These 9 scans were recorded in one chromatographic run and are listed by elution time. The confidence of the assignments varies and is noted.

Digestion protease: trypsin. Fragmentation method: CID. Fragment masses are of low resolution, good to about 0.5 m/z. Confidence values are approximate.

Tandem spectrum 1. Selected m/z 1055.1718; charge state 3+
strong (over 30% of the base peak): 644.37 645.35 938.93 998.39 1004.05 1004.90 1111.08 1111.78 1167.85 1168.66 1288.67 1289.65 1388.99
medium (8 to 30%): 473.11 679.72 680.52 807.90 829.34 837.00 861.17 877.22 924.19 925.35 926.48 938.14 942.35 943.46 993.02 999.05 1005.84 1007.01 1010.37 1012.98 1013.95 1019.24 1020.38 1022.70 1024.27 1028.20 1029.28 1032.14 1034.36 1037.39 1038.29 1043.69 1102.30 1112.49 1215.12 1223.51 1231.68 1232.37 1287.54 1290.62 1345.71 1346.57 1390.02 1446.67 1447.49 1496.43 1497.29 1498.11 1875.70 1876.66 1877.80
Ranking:
#1 AVTDSINQLITMC[+57.0215]TQQAPGQKEC[+57.0215]DNALR selected as M+1 [0.85]
Mods: carbamidomethylation on C13 and carbamidomethylation on C23 | Intensity explained: 39% | Cleavages seen: 11 of 27
Peak labels: y22^2 (1288.67), y11^2 or b12^2 (644.37), y26^3 (998.39), y19^2 (1111.08), y20^2 (1167.85), y24^2 (1388.99), y17^2 (1004.05), y25^2 (1446.67), y21^2 (1231.68), b9 (942.35), y4 (473.11), y24^3 (926.48), y14^2 (807.90), y11 or b12 (1287.54), y7 (877.22), b9 13C (943.46), b8 (829.34), y16 or b17 (1875.70)

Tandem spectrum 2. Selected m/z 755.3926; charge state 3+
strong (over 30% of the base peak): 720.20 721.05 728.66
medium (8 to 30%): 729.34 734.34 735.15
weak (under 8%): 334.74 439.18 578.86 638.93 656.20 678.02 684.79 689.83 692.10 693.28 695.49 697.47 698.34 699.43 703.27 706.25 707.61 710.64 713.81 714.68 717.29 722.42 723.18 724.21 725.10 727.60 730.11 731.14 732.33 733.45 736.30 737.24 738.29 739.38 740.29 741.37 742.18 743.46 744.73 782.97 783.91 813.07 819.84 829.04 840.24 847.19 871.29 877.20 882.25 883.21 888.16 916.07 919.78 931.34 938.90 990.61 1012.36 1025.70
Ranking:
#1 TRLQQELD[+57.0215]DLLVDLDHQR [0.15]
#2 TRLQQELDD[+57.0215]LLVDLDHQR [0.15]
The peaks do not settle the modification site.
Peak labels for the first candidate: b6-18 (738.29), y11^2 (698.34), b9^2 (578.86)

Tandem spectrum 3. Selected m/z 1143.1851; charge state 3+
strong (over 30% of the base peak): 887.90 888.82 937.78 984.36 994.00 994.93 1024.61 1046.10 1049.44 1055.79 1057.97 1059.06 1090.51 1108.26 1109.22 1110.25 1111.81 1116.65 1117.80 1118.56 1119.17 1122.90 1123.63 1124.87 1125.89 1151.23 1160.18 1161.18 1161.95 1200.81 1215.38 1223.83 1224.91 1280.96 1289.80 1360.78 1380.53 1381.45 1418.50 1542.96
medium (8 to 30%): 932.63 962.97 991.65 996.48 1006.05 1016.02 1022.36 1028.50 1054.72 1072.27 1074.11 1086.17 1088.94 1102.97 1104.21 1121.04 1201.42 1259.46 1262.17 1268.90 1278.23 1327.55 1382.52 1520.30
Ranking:
#1 ESESC[+57.0215]DC[+57.0215]LQGFQIVH[+57.0215]SLGGGTGSGMGTLLMNK [0.35]
Peak labels: y23^2 (1160.18), y20^2 (994.00), y27^2 (1418.50), y21^2 (1057.97), y19^2 (937.78), y15 13C (1381.45), y25^2 (1280.96), y18^2 (887.90), y15 (1380.53), y26^2 (1360.78), b17^2 (1024.61), y29^3 (1028.50)

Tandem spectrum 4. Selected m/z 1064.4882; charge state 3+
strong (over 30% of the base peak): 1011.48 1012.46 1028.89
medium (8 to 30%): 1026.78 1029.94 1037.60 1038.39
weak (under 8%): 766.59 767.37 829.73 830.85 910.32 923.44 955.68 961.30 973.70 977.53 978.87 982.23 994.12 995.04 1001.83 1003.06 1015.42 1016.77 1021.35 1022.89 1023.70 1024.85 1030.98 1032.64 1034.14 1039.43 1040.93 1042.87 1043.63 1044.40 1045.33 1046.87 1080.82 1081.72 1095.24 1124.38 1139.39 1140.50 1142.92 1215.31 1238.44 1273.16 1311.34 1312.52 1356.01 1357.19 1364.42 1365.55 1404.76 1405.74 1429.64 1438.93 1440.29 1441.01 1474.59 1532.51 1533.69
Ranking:
#1 TPLAGQQ[+0.9840]FTSRDDDPYC[+57.0215]VAC[+57.0215]FGELFAPK [0.20]
#2 TPLAGQ[+0.9840]QFTSRDDDPYC[+57.0215]VAC[+57.0215]FGELFAPK [0.05]
#3 TPLAGQQFTSR[+0.9840]DDDPYC[+57.0215]VAC[+57.0215]FGELFAPK [0.05]
The peaks do not settle the modification site.
Peak labels for the first candidate: b18^2 (1026.78), b10 (1032.64), b14 (1533.69)

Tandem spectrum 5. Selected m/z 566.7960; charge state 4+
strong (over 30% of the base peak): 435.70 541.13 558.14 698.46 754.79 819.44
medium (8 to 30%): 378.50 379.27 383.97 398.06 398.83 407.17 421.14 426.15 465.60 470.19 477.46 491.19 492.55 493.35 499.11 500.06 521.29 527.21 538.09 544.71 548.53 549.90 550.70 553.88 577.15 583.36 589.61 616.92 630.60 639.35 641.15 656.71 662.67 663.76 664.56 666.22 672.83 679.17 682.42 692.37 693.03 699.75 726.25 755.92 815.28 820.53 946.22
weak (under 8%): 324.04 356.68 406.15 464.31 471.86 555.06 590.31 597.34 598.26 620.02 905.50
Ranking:
#1 TRLQQELDDLLVD[+57.0215]LDHQR [0.40]
#2 TRLQQELDDLLVDLDH[+57.0215]QR [0.25]
#3 TRLQQELDDLLVDLD[+57.0215]HQR [0.10]
The peaks do not settle the modification site.
Peak labels for the first candidate: y11^2 (698.46), y12^2 (754.79), b7^2 (435.70), y13^2 (819.44), y10^2 (641.15), y9^2 (583.36)

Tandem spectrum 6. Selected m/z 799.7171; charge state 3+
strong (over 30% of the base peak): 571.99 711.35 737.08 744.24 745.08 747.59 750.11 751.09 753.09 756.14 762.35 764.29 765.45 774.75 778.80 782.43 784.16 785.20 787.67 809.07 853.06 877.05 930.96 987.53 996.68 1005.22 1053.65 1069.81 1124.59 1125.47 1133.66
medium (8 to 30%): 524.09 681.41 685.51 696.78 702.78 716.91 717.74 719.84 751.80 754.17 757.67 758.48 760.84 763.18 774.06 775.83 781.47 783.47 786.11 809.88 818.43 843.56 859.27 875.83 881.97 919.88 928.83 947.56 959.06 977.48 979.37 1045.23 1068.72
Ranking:
#1 [+57.0215]-EENVGLHQTLDQTLNELNC[+57.0215]I [0.30]
Peak labels: b18^2 (1053.65), y6 (762.35), b19^2 (1133.66), b12^2 (711.35), b17^2 (996.68), b6-18 (681.41), y6 13C (763.18), b14^2 or b7-18 (818.43)

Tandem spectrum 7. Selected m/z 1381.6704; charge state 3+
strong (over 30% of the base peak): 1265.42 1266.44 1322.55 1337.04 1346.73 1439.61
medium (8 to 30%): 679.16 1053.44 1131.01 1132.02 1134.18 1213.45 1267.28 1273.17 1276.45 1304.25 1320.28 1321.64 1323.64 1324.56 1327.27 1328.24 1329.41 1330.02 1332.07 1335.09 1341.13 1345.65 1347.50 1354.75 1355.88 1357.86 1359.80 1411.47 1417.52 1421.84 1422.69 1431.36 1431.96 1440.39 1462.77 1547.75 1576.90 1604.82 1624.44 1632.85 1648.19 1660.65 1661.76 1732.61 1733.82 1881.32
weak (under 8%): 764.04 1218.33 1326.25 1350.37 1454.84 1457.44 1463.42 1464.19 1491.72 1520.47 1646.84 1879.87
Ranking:
#1 [+57.0215]-AYSGSQIDILIDQGKDDEFLSNGQLLPDNFIAAC[+57.0215]TEK [0.30]
#2 AYSGSQIDILIDQGKDDEFLSNGQLLPD[+57.0215]NFIAAC[+57.0215]TEK [0.05]
The peaks do not settle the modification site.
Peak labels for the first candidate: y11 (1265.42), y11 13C (1266.44), b26^2 (1439.61), y23-18^2 (1304.25), y29^2 (1632.85), y6 (679.16), y9 (1053.44), y13 (1491.72), y26^2 (1463.42), b15 (1646.84)

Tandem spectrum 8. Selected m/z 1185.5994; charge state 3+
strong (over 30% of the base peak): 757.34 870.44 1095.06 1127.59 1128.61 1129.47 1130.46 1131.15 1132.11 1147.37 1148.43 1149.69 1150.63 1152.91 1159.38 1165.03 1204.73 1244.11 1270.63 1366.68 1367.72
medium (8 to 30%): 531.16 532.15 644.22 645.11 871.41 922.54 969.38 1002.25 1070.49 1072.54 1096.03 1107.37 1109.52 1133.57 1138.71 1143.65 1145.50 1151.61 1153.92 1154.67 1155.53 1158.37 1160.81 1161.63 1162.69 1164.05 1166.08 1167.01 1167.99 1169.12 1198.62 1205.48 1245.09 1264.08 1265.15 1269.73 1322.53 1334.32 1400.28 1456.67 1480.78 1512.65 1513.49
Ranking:
#1 [+57.0215]-DVLFLKDC[+57.0215]VGPEVENAC[+57.0215]ANPAAGTVILLENLR [0.35]
#2 DVLFLKDC[+57.0215]VGPEVE[+57.0215]NAC[+57.0215]ANPAAGTVILLENLR [0.05]
#3 DVLFLKDC[+57.0215]VGPE[+57.0215]VENAC[+57.0215]ANPAAGTVILLENLR [0.05]
The peaks do not settle the modification site.
Peak labels for the first candidate: b9 (1147.37), y23^2 (1204.73), b9-18 (1129.47), y13 (1366.68), b9 13C (1148.43), y10 (1127.59), b9-18 13C (1130.46), y10 13C (1128.61), y6 (757.34), b19^2 (1095.06), y7 (870.44), y13 13C (1367.72), b27^2 (1456.67), b17^2 (1002.25), y25^2 or b25-18^2 (1334.32), b20^2 (1143.65), y12 (1269.73), b16^2 (922.54), y5 (644.22), y9 (1070.49), y7 13C (871.41), y11 (1198.62), b4 (532.15), y22-18^2 (1167.01), y4 (531.16), y14 (1480.78), y8 (969.38)

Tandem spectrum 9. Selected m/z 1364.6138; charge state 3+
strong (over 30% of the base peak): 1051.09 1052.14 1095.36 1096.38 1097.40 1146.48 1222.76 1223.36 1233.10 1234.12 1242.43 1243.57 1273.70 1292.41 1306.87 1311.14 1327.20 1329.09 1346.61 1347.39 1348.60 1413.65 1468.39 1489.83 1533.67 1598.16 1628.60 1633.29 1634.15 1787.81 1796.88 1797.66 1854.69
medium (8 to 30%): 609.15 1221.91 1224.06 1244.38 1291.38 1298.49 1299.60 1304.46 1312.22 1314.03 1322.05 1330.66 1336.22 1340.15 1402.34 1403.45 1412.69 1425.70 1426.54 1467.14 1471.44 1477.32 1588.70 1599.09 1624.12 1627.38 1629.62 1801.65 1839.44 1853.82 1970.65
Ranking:
#1 SLGQNPTEAELQDMINEVDADGNGTIDFPEFLTMMAR + a sodium ion in place of a proton (+21.982 Da) (site open) [0.40]
Peak labels: y9 (1095.36), y32^2 (1796.88), y10 (1242.43), y29^2 (1633.29), y9 13C (1096.38), y14 (1628.60), y27^2 (1533.67), b23-18^2 (1223.36), y22^2 (1233.10), y28^2 (1598.16), y25^2 (1412.69), y14 13C (1629.62), y33^2 (1853.82), y5 (609.15), b27^2 (1425.70), y29-18^2 (1624.12), y28-18^2 (1588.70)